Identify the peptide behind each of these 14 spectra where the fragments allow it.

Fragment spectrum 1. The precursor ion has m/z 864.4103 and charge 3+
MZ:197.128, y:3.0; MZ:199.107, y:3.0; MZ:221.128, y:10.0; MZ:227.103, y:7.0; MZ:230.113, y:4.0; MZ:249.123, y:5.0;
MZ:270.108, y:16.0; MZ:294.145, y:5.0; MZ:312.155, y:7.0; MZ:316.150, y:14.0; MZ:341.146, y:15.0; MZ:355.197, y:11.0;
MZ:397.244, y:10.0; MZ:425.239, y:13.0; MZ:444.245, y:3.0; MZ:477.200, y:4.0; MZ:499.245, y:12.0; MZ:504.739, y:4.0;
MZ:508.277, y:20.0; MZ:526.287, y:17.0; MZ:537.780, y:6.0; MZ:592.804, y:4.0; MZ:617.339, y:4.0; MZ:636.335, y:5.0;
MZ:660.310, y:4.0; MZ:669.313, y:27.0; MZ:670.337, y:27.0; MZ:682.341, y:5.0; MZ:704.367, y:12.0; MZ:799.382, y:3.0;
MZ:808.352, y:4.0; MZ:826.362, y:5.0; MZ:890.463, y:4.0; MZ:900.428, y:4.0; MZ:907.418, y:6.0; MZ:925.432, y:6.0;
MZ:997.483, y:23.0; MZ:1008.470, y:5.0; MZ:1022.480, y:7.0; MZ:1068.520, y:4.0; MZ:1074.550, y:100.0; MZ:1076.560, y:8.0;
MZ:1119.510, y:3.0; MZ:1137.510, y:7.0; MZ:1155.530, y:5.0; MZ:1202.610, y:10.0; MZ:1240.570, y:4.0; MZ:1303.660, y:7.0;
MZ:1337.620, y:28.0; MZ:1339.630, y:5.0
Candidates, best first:
* TFTVTEM[Oxidation]VTEVPGDAPTEPEKPEA | 0.99
Calculated monoisotopic mass: 2590.1996 Da | Explained intensity: 49% | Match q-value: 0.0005 | Neutral mass: 2590.209 Da
What each peak is:
221.128: a2
249.123: b2
270.108: int(PGD)
316.150: y3
341.146: int(PGDA)
355.197: int(PEK)
444.245: y4
477.200: int(VTEM[Oxidation])
499.245: y9++
660.310: y13-H2O++
669.313: y13++
670.337: y6
682.341: int(PTEPEK)
799.382: y7
808.352: b7-H2O
826.362: b7
900.428: y8
907.418: b8-H2O
925.432: b8
997.483: y9
1008.470: b9-H2O
1068.520: y10
1137.510: b10-H2O
1155.530: b10
1240.570: y12
1337.620: y13

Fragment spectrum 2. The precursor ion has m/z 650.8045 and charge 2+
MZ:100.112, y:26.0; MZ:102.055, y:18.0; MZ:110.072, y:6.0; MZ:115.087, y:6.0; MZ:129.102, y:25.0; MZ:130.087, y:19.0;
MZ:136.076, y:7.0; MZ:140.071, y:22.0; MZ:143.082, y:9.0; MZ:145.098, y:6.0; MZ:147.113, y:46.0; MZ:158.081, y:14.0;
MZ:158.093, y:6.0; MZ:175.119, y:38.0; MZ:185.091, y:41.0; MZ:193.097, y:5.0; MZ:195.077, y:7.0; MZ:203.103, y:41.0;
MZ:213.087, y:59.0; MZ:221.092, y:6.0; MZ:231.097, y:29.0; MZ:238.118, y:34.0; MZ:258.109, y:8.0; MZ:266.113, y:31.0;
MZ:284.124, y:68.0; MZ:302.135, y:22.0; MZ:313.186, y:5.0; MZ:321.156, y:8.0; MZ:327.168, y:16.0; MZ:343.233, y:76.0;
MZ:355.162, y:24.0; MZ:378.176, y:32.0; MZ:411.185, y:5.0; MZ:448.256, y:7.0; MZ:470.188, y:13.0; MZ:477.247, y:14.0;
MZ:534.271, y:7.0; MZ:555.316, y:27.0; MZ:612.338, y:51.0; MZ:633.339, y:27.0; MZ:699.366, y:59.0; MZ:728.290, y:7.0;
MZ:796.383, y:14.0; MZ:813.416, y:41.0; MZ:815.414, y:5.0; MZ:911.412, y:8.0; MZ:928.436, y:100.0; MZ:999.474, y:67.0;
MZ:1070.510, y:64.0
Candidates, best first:
* ETAAN[Deamidated]NSGPDPVK | 0.98
Calculated monoisotopic mass: 1299.5943 Da | Explained intensity: 71% | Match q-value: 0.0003 | Neutral mass: 1299.594 Da
What each peak is:
102.055: a1
115.087: int(AA-CO)
129.102: y1-H2O
130.087: y1-NH3
143.082: int(AA)
147.113: y1
203.103: a2
213.087: b2-H2O
231.097: b2
258.109: int(AAN[Deamidated])
284.124: b3-H2O
302.135: b3
343.233: y3
355.162: b4-H2O
470.188: b5-H2O
555.316: y5
612.338: y6
699.366: y7
728.290: b8-H2O
796.383: y8-NH3
813.416: y8
911.412: y9-NH3
928.436: y9
999.474: y10
1070.510: y11

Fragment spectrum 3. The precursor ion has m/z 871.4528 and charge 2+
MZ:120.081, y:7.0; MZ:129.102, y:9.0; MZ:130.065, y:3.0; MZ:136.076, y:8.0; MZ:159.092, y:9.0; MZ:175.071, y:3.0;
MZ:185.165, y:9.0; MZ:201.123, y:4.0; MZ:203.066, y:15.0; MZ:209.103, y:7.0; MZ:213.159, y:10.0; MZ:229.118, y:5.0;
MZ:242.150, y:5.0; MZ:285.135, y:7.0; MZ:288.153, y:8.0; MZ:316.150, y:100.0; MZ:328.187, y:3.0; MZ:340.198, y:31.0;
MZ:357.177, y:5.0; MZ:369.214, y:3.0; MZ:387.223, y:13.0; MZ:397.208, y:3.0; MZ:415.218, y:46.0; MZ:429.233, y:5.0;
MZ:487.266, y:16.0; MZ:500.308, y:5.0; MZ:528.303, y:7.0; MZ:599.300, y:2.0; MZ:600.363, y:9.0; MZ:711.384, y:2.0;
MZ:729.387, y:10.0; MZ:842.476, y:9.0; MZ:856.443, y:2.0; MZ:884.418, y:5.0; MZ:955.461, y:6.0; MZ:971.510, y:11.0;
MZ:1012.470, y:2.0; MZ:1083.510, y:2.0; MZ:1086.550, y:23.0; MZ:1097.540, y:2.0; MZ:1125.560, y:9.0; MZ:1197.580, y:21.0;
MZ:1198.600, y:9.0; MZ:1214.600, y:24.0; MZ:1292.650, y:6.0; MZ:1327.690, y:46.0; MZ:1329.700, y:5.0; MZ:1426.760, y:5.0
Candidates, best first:
* SDLVLQDELELFHAL | 0.99
Calculated monoisotopic mass: 1740.8934 Da | Explained intensity: 83% | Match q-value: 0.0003 | Neutral mass: 1740.891 Da
What each peak is:
120.081: Imm-F
175.071: a2
185.165: int(LV-CO)
201.123: int(DL-CO)
203.066: b2
209.103: int(HA)
213.159: int(LV)
229.118: int(DL)
242.150: int(LQ)
285.135: int(FH)
288.153: a3
316.150: b3
328.187: int(DLV)
340.198: y3
357.177: int(LQD)
387.223: a4
397.208: b4-H2O
415.218: b4
487.266: y4
500.308: a5
528.303: b5
711.384: y6-H2O
729.387: y6
842.476: y7
971.510: y8
1086.550: y9
1197.580: y10-NH3
1214.600: y10
1327.690: y11
1426.760: y12

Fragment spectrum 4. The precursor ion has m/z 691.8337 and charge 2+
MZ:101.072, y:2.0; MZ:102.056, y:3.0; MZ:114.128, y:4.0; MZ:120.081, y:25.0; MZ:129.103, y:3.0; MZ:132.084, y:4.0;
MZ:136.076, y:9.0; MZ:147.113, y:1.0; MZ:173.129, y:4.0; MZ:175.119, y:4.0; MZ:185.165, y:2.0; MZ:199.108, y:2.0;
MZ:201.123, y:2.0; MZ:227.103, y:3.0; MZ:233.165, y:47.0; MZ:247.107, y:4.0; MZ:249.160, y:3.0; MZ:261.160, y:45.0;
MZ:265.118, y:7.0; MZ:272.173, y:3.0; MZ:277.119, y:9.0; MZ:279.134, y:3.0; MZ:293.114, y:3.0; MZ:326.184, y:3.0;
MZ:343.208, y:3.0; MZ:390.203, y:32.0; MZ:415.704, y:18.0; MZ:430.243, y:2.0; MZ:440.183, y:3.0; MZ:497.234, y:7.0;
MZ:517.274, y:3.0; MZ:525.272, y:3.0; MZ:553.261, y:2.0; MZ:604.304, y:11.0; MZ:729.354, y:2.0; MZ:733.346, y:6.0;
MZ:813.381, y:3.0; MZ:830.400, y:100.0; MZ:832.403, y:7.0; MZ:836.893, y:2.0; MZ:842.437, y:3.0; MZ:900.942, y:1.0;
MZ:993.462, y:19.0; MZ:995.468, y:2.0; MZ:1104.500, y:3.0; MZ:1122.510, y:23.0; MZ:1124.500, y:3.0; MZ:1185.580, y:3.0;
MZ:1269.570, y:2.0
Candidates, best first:
* LFEYPESSSPAR | 0.99
Calculated monoisotopic mass: 1381.6514 Da | Explained intensity: 87% | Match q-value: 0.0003 | Neutral mass: 1381.653 Da
What each peak is:
102.056: Imm-E
120.081: Imm-F
136.076: Imm-Y
175.119: y1
199.108: int(PE-CO)
227.103: int(PE)
233.165: a2
261.160: b2
265.118: int(EY-CO)
277.119: int(FE)
293.114: int(EY)
326.184: y3-NH3
343.208: y3
390.203: b3
415.704: y8++
430.243: y4
440.183: int(FEY)
497.234: y9++
517.274: y5
525.272: a4
553.261: b4
604.304: y6
733.346: y7
813.381: y8-NH3
830.400: y8
993.462: y9
1104.500: y10-H2O
1122.510: y10
1269.570: y11

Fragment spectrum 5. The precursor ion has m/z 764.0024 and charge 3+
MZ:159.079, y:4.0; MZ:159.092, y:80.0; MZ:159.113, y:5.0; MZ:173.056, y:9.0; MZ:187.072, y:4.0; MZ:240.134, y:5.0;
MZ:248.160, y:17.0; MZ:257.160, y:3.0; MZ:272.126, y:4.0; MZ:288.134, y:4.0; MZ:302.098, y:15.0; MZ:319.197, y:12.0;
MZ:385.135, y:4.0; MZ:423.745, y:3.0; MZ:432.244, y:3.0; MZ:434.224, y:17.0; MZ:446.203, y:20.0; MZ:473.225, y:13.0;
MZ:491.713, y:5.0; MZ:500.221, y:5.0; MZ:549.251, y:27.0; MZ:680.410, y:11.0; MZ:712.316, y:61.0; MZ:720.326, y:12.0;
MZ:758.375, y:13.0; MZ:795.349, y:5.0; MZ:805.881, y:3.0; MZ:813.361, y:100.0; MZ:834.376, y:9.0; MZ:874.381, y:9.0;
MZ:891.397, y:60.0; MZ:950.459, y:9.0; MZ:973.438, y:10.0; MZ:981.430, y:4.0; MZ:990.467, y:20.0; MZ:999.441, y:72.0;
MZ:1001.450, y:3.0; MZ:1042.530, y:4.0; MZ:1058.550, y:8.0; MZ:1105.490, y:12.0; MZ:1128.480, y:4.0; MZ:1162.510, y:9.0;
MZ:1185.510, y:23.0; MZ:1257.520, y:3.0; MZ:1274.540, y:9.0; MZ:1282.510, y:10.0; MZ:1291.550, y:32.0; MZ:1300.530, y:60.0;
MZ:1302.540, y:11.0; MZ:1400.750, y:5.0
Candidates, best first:
* KQYANDNGVDGEWTYDDATK | 0.99
Calculated monoisotopic mass: 2288.9822 Da | Explained intensity: 87% | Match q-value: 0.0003 | Neutral mass: 2288.985 Da
What each peak is:
159.092: Imm-W
173.056: int(DG)
187.072: int(GE)
240.134: b2-NH3
248.160: y2
257.160: b2
272.126: int(GVD)
288.134: int(WT)
302.098: int(DGE)
319.197: y3
434.224: y4
446.203: b8++
491.713: y8-NH3++
500.221: y8++
549.251: y5
712.316: y6
720.326: b6
795.349: y7-H2O
813.361: y7
834.376: b7
891.397: b8
973.438: b9-NH3
981.430: y8-H2O
990.467: b9
999.441: y8
1105.490: b10
1128.480: y9
1162.510: b11
1185.510: y10
1274.540: b12-NH3
1282.510: y11-H2O
1291.550: b12
1300.530: y11

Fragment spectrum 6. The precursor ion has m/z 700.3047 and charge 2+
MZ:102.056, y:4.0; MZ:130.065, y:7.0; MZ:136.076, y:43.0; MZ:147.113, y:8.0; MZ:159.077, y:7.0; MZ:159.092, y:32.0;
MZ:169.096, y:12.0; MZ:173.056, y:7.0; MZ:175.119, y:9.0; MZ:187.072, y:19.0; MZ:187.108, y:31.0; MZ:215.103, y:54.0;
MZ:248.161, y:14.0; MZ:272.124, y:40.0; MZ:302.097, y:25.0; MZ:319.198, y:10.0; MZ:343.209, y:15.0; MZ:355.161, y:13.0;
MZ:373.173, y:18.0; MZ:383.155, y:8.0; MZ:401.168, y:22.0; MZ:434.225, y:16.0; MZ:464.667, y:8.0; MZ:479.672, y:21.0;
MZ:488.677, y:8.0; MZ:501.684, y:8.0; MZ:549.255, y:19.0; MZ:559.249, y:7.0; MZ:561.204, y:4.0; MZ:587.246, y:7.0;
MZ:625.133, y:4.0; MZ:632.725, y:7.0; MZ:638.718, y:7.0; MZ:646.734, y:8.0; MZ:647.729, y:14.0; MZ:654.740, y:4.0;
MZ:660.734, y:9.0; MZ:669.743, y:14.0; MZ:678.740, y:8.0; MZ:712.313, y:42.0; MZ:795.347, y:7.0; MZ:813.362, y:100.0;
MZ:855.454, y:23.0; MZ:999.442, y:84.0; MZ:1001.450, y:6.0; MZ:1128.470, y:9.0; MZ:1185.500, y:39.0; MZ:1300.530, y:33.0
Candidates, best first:
* VDGEWTYDDATK | 0.99
Calculated monoisotopic mass: 1398.5939 Da | Explained intensity: 76% | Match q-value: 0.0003 | Neutral mass: 1398.595 Da
What each peak is:
102.056: Imm-E
136.076: Imm-Y
147.113: y1
159.077: int(GE-CO)
159.092: Imm-W
173.056: int(DG)
187.072: int(GE)
187.108: a2
215.103: b2
248.161: y2
272.124: b3
302.097: int(DGE)
319.198: y3
373.173: a4
383.155: b4-H2O
401.168: b4
434.225: y4
549.255: y5
559.249: a5
587.246: b5
712.313: y6
795.347: y7-H2O
813.362: y7
999.442: y8
1185.500: y10
1300.530: y11

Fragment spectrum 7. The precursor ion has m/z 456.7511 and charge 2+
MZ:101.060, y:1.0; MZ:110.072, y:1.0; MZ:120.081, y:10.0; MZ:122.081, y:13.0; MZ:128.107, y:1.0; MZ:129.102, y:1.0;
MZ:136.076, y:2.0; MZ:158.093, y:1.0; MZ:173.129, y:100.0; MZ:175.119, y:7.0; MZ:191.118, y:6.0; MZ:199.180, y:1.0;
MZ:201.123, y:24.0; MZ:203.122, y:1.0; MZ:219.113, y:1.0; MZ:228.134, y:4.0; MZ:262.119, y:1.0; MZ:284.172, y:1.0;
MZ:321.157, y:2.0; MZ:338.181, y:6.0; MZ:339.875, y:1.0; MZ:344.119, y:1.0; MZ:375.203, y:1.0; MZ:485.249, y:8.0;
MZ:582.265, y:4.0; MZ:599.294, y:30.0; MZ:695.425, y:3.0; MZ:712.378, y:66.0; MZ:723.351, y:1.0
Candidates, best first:
* SILNFYR | 0.99
Calculated monoisotopic mass: 911.4865 Da | Explained intensity: 89% | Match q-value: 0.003 | Neutral mass: 911.488 Da
What each peak is:
120.081: Imm-F
136.076: Imm-Y
158.093: y1-NH3
173.129: a2
175.119: y1
201.123: b2
228.134: int(LN)
262.119: int(NF)
321.157: y2-NH3
338.181: y2
375.203: int(LNF)
485.249: y3
582.265: y4-NH3
599.294: y4
712.378: y5

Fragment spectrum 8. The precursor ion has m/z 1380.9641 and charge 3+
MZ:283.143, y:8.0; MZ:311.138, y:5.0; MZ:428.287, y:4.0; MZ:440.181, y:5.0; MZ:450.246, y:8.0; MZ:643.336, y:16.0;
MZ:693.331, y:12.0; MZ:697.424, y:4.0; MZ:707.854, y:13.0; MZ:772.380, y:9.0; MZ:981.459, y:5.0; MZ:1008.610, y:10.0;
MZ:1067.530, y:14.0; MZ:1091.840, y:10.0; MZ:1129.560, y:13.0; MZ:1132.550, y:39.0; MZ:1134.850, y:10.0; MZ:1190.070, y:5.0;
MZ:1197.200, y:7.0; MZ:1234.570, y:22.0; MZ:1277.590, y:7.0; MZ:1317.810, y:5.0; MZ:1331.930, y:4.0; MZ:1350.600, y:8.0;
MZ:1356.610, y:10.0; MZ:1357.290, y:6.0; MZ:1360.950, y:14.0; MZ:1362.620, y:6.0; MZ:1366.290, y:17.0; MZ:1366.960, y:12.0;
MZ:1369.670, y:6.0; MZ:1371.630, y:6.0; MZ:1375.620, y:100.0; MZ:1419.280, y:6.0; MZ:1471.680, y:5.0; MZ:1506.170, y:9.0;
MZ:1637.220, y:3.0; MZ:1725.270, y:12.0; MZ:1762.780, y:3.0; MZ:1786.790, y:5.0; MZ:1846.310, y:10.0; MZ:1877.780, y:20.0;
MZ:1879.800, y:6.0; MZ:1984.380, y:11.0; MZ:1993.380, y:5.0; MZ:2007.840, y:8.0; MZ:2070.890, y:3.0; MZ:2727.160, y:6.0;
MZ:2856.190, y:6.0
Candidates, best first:
* FYELGEEAMEMFREDEGYIKEEERPLPENEFQR via the M+1 peak | 0.90
Calculated monoisotopic mass: 4138.8565 Da | Explained intensity: 25% | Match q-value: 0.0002 | Neutral mass: 4139.870 Da (M+1 peak)
What each peak is:
283.143: a2
311.138: b2
440.181: b3
450.246: y3
643.336: y10++
693.331: y5
707.854: y11++
772.380: y12++
1067.530: y17++
1129.560: y9
1506.170: b24++
1877.780: b15

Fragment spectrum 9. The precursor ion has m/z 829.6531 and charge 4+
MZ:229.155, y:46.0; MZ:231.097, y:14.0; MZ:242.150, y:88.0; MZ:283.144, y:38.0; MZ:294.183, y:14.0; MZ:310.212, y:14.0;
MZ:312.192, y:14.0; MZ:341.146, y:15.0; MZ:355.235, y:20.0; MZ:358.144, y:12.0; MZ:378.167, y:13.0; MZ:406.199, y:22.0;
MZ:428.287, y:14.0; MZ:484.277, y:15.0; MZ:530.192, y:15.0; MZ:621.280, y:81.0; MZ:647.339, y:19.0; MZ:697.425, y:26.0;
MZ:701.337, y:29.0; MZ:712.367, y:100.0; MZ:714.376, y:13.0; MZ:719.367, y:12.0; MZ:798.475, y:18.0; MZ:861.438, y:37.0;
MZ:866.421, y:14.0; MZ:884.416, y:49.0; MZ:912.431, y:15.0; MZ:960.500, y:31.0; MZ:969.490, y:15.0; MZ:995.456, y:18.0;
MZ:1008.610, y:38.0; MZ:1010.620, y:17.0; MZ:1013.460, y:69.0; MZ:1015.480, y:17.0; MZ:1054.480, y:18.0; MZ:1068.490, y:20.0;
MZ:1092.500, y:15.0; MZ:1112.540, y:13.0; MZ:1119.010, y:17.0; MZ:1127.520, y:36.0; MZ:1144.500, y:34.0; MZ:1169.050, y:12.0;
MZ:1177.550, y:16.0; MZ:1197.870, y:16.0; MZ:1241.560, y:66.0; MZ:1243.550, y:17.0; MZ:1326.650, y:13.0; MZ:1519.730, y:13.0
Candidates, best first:
* LQLEYVDVVFANRPDPNTPMEGDPFSSFK via the M+3 peak | 0.50
* LQLEYVDVVFAN[Deamidated]RPDPNTPMEGDPFSSFK via the M+2 peak | 0.25
* LQLEYVDVVFANRPDPN[Deamidated]TPMEGDPFSSFK via the M+2 peak | 0.15
The extra dalton could be deamidation or an isotope peak.
Neutral mass: 3314.583 Da (M+3 peak)
What each peak is (first sequence):
242.150: b2
294.183: y2
355.235: b3
358.144: int(PME)
378.167: int(YVD)
406.199: int(LEY)
484.277: b4
530.192: int(PMEGD)
621.280: y11++
647.339: b5
712.367: y6
861.438: b7
884.416: y8
960.500: b8
995.456: y9-H2O
1013.460: y9
1119.010: y20-NH3++
1127.520: y20++
1144.500: y10
1241.560: y11

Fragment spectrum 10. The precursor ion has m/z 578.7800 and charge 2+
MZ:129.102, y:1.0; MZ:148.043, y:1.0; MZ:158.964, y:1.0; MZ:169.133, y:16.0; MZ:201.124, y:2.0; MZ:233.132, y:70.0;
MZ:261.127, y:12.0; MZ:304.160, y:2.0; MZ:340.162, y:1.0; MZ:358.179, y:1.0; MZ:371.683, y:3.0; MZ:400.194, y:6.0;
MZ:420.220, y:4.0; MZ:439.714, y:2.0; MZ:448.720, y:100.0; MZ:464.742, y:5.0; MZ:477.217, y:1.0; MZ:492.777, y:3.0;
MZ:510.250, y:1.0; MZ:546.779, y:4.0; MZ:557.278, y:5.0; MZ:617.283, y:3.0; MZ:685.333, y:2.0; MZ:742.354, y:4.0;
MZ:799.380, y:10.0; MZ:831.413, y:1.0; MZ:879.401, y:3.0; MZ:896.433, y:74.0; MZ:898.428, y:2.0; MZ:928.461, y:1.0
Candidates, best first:
* M[Oxidation]LPGGGAHGSTR | 0.99
Calculated monoisotopic mass: 1155.5455 Da | Explained intensity: 89% | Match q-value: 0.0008 | Neutral mass: 1155.545 Da
What each peak is:
233.132: a2
261.127: b2
340.162: int(PGGGA)
358.179: b3
371.683: y8++
400.194: y9++
420.220: y4
439.714: y10-H2O++
448.720: y10++
477.217: int(PGGGAH)
546.779: precursor-CH4SO++
557.278: y5
685.333: y7
742.354: y8
799.380: y9
879.401: y10-NH3
896.433: y10

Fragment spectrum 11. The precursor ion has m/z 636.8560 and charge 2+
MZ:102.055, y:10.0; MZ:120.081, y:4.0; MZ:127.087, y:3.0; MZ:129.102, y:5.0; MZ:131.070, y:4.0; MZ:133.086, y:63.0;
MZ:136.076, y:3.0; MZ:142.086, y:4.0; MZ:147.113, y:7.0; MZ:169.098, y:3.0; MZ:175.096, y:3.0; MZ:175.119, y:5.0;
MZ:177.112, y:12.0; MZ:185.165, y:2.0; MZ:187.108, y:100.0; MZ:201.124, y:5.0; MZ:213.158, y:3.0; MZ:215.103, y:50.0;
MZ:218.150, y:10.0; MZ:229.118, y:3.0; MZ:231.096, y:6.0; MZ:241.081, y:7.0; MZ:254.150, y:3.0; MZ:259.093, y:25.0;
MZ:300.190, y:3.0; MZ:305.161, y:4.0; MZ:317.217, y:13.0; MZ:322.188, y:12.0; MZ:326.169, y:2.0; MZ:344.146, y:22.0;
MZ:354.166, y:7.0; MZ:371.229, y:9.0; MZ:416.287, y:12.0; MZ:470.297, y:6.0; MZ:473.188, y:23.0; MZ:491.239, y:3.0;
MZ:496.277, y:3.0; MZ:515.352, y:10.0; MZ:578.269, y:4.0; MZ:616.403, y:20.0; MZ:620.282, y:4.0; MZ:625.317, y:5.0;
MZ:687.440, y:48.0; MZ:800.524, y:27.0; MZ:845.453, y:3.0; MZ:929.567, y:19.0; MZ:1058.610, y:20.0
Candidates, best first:
* DVEEIATVVVAK | 0.99
Calculated monoisotopic mass: 1271.6973 Da | Explained intensity: 73% | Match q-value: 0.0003 | Neutral mass: 1271.697 Da
What each peak is:
102.055: Imm-E
129.102: y1-H2O
147.113: y1
187.108: a2
201.124: y2-NH3
215.103: b2
218.150: y2
229.118: int(VE)
231.096: int(EE-CO)
241.081: int(EE-H2O)
259.093: int(EE)
300.190: y3-NH3
317.217: y3
344.146: b3
371.229: int(ATVV)
416.287: y4
473.188: b4
515.352: y5
616.403: y6
687.440: y7
800.524: y8
929.567: y9
1058.610: y10

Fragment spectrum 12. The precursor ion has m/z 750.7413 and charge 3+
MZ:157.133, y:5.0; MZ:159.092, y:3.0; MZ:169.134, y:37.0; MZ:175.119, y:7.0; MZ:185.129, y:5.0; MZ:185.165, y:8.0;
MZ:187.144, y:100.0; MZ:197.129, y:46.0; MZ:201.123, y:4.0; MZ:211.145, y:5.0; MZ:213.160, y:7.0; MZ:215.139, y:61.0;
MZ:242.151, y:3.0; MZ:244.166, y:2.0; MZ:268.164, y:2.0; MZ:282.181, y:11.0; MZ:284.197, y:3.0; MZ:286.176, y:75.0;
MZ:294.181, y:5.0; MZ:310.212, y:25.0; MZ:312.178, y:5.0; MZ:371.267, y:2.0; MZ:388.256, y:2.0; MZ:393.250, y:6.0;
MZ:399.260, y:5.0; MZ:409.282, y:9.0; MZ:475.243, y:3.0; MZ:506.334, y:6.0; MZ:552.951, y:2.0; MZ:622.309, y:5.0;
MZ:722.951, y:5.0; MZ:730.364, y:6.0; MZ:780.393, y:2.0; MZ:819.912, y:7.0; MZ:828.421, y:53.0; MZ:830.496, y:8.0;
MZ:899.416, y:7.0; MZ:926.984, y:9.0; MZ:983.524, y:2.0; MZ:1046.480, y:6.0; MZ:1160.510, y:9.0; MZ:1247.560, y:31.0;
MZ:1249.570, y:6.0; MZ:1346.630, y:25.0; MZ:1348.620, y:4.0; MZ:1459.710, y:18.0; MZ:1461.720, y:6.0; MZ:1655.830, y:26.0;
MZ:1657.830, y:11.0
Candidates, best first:
* TIALPVPVIVSNFNYFYHR | 0.99
Calculated monoisotopic mass: 2249.1997 Da | Explained intensity: 83% | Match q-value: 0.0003 | Neutral mass: 2249.202 Da
What each peak is:
157.133: int(IA-CO)
175.119: y1
185.129: int(IA)
185.165: int(VI-CO)
187.144: a2
197.129: b2-H2O
211.145: int(LP)
213.160: int(VI)
215.139: b2
268.164: b3-H2O
282.181: int(ALP)
286.176: b3
294.181: int(PVP)
310.212: int(LPV)
312.178: y2
371.267: a4
393.250: int(PVPV)
399.260: b4
409.282: int(VPVI)
475.243: y3
506.334: int(PVPVI)
622.309: y4
730.364: y11++
819.912: y13-NH3++
828.421: y13++
899.416: y6
1046.480: y7
1247.560: y9
1346.630: y10
1459.710: y11
1655.830: y13

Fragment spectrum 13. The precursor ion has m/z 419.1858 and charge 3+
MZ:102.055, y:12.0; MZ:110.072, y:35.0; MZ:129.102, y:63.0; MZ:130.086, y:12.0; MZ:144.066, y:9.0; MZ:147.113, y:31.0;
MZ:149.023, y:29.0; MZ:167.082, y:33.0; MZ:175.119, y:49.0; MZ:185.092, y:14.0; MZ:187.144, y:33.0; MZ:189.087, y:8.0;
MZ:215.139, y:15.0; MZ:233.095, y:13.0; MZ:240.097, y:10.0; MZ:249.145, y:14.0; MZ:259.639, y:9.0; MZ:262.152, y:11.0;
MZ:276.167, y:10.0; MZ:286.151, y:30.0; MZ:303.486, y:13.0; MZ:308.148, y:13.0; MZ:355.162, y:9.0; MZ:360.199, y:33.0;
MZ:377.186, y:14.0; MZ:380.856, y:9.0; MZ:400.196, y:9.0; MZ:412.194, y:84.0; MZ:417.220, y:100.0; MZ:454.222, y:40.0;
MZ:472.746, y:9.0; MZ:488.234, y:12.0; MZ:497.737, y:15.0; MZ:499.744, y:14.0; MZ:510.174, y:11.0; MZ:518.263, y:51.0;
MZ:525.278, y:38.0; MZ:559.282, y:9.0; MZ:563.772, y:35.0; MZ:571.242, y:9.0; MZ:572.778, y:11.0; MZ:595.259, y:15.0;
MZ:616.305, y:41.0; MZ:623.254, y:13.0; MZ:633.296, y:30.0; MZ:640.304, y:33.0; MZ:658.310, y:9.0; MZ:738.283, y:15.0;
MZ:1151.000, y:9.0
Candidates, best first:
* RES[Phospho]GLDTGGQR | 0.95
Calculated monoisotopic mass: 1254.5354 Da | Explained intensity: 48% | Neutral mass: 1254.536 Da
What each peak is:
102.055: Imm-E
175.119: y1
259.639: y5++
286.151: b2
308.148: y6-H2O++
360.199: y3
400.196: y4-NH3
412.194: b4-H3PO4
417.220: y4
510.174: b4
518.263: y5
525.278: b5-H3PO4
595.259: a5
623.254: b5
633.296: y6
640.304: b6-H3PO4
738.283: b6

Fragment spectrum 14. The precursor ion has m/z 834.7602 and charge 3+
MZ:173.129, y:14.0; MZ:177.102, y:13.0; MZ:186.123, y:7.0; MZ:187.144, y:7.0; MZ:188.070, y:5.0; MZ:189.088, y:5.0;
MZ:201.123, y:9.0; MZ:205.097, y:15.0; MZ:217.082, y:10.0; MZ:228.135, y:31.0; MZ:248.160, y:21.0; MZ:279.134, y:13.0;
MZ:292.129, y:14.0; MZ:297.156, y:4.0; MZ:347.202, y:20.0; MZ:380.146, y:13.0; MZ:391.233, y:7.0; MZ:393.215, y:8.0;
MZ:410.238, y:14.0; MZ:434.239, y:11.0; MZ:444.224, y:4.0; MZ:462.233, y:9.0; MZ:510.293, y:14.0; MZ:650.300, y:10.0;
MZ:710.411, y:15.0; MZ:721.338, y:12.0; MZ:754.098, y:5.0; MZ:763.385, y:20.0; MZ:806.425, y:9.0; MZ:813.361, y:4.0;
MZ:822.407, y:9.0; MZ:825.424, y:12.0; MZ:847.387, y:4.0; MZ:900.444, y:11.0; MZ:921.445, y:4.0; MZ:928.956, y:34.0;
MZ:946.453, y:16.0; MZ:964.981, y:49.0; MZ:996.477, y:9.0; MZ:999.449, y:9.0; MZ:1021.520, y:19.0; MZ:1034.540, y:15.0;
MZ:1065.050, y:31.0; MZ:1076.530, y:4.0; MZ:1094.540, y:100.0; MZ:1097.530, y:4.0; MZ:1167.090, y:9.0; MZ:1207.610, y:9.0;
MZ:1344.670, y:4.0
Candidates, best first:
* GLGFSIAGGVGNQHIPGDN[Deamidated]SIYVTK | 0.98
Calculated monoisotopic mass: 2501.2551 Da | Explained intensity: 43% | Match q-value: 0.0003 | Neutral mass: 2501.259 Da
What each peak is:
228.135: b3
248.160: y2
292.129: int(GFS)
434.239: a5
444.224: b5-H2O
462.233: b5
510.293: y4
710.411: y6
822.407: y15++
825.424: y7
900.444: y17++
928.956: y18++
1076.530: y10-H2O
1094.540: y10
1207.610: y11
1344.670: y12

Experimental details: The biological material was derived from Mus musculus. Digestion of the proteins employed trypsin. Data were collected on Q Exactive.